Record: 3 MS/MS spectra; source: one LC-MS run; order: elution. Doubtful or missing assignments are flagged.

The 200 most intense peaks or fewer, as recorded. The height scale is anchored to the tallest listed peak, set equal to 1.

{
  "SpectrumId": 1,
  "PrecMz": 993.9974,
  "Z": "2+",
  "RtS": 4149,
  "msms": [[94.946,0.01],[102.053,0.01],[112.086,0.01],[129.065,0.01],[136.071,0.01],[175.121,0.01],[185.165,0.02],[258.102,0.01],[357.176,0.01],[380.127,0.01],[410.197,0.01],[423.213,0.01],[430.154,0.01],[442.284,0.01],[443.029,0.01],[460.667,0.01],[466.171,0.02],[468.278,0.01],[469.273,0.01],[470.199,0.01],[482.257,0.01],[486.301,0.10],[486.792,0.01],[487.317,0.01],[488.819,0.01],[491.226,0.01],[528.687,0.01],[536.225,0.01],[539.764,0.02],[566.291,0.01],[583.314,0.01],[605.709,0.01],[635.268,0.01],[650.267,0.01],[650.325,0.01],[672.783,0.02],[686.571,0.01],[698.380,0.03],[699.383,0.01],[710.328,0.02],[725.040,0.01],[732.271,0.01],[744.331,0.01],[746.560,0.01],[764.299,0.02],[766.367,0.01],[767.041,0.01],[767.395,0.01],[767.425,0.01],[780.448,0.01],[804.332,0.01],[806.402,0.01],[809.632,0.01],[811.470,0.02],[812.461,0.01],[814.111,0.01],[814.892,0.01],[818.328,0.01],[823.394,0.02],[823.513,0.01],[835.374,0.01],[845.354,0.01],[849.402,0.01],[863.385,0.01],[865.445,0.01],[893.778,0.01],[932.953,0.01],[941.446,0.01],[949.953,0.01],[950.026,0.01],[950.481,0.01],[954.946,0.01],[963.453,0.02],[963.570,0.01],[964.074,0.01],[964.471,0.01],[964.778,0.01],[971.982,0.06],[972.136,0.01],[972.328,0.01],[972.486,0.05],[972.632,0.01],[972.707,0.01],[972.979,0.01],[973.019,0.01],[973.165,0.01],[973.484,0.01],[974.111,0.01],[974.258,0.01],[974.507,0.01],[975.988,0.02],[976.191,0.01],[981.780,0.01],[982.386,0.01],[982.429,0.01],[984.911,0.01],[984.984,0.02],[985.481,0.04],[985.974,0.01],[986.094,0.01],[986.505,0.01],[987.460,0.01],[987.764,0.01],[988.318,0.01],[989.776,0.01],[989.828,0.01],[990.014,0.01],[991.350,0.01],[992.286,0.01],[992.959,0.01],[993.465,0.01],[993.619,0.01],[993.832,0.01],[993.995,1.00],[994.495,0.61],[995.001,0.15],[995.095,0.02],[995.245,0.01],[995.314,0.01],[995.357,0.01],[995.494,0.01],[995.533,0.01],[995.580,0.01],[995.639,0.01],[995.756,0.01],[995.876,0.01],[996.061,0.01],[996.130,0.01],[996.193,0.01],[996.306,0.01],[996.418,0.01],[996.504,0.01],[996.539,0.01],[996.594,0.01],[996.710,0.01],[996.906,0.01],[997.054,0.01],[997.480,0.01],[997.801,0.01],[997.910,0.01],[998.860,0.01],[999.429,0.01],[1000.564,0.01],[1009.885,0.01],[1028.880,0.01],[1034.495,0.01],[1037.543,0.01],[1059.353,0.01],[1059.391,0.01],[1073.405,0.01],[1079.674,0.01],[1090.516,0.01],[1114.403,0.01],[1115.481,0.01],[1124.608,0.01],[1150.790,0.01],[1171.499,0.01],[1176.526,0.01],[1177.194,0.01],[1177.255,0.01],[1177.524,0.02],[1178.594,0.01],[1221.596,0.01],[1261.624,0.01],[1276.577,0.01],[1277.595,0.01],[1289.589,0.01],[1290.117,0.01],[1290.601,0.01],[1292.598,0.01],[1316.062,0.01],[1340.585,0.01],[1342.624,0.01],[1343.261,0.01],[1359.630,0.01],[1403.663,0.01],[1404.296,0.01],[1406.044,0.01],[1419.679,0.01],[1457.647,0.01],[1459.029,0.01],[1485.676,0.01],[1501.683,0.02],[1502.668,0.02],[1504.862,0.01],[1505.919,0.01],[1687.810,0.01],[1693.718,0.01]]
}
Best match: unidentified

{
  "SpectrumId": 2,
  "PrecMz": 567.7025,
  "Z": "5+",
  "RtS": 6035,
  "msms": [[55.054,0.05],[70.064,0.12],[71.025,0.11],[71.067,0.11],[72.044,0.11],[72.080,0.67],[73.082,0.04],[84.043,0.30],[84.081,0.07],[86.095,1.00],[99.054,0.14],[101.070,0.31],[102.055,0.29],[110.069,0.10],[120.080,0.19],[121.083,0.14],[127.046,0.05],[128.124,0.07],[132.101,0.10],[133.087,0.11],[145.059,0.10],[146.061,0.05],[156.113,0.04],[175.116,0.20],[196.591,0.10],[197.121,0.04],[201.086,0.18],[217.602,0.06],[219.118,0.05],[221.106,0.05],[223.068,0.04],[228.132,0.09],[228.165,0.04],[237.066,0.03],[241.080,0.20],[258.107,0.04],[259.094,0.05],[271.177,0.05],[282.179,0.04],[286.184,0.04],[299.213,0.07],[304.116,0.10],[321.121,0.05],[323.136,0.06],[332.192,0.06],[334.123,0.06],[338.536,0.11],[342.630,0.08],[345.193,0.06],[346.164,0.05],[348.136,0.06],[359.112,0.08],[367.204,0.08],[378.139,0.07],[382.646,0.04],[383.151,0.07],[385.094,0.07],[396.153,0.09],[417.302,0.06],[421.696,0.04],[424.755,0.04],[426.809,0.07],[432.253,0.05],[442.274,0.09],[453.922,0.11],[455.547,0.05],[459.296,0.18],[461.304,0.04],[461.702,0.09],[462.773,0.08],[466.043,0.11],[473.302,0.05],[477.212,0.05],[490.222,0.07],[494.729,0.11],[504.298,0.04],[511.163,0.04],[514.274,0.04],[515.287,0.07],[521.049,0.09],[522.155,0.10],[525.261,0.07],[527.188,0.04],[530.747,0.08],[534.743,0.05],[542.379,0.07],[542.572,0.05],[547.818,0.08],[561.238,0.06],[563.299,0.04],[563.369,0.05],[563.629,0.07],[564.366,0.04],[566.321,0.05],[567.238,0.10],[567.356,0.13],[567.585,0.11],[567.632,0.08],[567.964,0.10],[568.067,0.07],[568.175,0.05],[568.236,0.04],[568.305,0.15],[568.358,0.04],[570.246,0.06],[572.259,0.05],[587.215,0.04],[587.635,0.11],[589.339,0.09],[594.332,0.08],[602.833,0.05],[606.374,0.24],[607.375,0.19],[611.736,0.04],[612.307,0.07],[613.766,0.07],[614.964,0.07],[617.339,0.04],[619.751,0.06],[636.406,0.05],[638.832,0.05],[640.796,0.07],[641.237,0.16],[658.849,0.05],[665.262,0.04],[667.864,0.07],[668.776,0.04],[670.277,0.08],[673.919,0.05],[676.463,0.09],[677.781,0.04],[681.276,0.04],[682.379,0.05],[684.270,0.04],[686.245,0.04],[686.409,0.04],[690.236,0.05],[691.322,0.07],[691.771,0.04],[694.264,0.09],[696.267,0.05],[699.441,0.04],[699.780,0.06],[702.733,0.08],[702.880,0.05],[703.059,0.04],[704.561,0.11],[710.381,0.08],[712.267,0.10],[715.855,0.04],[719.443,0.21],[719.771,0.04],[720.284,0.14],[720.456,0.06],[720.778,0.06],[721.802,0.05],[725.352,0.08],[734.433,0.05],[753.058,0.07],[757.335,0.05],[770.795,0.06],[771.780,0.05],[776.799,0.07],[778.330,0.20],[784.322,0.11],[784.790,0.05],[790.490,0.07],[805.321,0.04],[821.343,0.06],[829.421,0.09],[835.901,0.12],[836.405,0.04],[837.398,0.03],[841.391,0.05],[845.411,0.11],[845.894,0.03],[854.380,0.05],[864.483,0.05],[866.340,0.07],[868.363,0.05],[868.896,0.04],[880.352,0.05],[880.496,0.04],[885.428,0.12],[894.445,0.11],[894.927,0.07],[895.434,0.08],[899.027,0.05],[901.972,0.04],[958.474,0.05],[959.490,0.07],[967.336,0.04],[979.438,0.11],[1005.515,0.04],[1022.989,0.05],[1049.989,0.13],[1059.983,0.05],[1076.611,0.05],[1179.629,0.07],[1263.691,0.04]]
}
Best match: EEHMNAPGLVIRPDEVQEALFK[Carbamyl]LR
Probability: 0.40
Annotation: Imm-L/I 86.095 | Imm-V 72.080 | Imm-Q 101.070 | a1+ 102.055 | y4+ 606.374 | y5+ 719.443 | y1+ 175.116 | b2-H2O+ 241.080 | y4+ isotope 607.375 | Imm-F 120.080 | y3+ 459.296 | internal EA 201.086 | b5+ 641.237 | b19-NH3++ 1049.989 | b15-H2O++ 835.901 | Imm-P 70.064 | b16-H2O++ 885.428 | b16++ 894.445 | b9+ 979.438 | Imm-H 110.069 | b6+ 712.267 | internal VQ 228.132 | b3+ 396.153 | b6-H2O+ 694.264 | y3-NH3+ 442.274 | y4-NH3+ 589.339 | b10-H2O++ 530.747 | b8+ 866.340 | b3-H2O+ 378.139 | y8-H2O++ 515.287 | b9++ 490.222 | internal HMN 383.151 | y6+ 790.490 | b18++ 1022.989 | b17++ 958.474 | y2-NH3+ 271.177 | b2+ 259.094 | b5++ 321.121 | internal QE 258.107 | b15-H2O++ isotope 836.405 | Imm-V isotope 73.082 | b4+ 527.188

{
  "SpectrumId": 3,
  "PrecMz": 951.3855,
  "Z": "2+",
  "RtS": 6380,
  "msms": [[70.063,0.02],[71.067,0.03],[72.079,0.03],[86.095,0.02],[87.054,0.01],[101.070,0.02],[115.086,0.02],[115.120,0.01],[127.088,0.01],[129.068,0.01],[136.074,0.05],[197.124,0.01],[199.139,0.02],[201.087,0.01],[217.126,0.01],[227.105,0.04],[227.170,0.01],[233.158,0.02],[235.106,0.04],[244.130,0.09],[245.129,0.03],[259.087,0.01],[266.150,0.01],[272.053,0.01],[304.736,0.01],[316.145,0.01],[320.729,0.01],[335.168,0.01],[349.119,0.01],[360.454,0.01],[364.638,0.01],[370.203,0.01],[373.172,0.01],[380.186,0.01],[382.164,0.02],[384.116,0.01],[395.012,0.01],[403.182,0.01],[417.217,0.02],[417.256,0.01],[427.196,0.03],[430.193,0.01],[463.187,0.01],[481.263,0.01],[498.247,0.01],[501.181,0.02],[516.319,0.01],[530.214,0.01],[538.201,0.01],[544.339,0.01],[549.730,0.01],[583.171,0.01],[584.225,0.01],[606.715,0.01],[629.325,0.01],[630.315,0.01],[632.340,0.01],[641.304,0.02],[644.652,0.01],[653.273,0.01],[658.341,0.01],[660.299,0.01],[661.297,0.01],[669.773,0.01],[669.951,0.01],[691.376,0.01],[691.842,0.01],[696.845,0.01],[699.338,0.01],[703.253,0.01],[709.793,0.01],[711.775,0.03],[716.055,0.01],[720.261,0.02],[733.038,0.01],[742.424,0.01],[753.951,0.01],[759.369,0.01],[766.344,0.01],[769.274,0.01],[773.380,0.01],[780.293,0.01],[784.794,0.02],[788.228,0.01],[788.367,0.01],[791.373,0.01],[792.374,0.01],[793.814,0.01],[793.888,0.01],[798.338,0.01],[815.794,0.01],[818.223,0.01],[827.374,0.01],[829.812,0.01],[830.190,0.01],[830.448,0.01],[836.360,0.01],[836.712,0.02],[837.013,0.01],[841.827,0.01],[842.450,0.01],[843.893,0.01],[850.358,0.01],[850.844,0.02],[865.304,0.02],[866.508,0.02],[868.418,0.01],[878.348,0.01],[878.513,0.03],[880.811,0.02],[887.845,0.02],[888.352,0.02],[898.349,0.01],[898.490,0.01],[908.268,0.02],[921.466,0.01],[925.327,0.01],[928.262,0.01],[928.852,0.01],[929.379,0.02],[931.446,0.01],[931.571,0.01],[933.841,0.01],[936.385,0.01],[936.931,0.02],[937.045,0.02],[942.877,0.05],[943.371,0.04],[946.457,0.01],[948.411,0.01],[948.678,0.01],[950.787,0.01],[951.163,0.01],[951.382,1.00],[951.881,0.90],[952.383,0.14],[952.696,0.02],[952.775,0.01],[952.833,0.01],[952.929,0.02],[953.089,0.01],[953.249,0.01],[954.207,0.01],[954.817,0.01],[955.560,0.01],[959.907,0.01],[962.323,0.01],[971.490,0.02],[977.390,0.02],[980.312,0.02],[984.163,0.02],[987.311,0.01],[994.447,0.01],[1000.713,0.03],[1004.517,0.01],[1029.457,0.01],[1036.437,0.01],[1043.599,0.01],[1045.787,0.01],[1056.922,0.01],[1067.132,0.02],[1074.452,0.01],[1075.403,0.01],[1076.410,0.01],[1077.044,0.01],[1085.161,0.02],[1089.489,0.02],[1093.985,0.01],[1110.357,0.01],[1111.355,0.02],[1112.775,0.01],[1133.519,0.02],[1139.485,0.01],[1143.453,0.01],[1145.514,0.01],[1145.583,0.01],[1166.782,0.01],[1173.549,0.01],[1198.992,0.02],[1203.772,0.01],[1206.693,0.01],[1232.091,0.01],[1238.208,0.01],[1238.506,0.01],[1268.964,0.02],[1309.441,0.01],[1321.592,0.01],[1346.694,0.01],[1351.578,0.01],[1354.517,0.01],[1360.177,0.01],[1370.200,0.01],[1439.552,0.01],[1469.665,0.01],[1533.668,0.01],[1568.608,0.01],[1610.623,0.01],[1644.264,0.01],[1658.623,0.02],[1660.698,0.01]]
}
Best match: SDIFSQLMDYAGYEPQ + a calcium ion in place of two protons (+37.947 Da) (site open)
Probability: 0.40
Annotation: y2+ 244.130 | precursor-NH3++ 942.877 | Imm-Y 136.074 | precursor-NH3++ isotope 943.371 | y2-NH3+ 227.105 | Imm-P 70.063 | Imm-L/I 86.095 | Imm-Q 101.070 | b14+ 1658.623 | y9+ 1111.355 | y8+ 980.312 | b3+ 316.145 | b7-H2O+ 773.380 | b7+ 791.373 | b6-H2O+ 660.299 | y3+ 373.172 | b9+ 1075.403 | y12+ 1439.552 | y8-H2O+ 962.323 | b9+ isotope 1076.410 | y13-H2O+ 1568.608 | b7+ isotope 792.374

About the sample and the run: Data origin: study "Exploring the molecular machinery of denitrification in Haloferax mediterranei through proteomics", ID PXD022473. Origin (species): Haloferax mediterranei ATCC 33500. The study characterises the membrane proteome of the haloarchaeon Haloferax mediterranei grown anaerobically with nitrate (denitrifying conditions). Membranes were solubilised with Triton X-100 into micelles, which were enriched for denitrification enzymes by two anion-exchange chromatography steps, and the crude extract and eluates were analysed by LC-MS/MS. The sample: strain: R-4 (ATCC 33500); material: membrane fraction (detergent micelles); genotype: wild type; treatment: anaerobic with 50 mM nitrate (denitrifying); time: 6 days anaerobic incubation; medium: 20% salt water with 0.5% yeast extract; extract: Triton X-100 solubilised membrane proteins; method: reversed-phase peptide LC, positive ESI QTOF, Auto MS/MS. Cleavage enzyme: trypsin. The peptide ions were fragmented by CID.